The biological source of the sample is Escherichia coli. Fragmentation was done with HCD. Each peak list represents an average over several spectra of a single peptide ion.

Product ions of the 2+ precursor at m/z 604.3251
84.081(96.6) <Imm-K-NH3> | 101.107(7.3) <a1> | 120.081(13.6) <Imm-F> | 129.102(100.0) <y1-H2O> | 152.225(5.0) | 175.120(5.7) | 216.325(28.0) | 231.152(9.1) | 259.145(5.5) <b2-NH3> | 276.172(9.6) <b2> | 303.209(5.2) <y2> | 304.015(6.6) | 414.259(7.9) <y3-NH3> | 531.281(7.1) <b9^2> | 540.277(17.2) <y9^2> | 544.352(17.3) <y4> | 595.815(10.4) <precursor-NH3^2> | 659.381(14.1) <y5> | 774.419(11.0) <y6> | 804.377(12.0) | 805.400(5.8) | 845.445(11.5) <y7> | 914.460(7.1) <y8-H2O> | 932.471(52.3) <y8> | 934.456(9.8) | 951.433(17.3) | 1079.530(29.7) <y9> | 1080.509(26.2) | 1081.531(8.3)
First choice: KFSADDIQRK
Confidence in the match: 0.99
Modified residues: none; Formula: C52H86N16O17; Monoisotopic mass: 1206.6357 Da; Share of listed intensity explained: 76%; Backbone bonds with an ion: 8 of 9; Protein: PTS system galactitol-specific EIIC component (gatC, P69831); Residues: 208-217; Taxon: Escherichia coli; Order not fixed by the main ion series: I7-Q8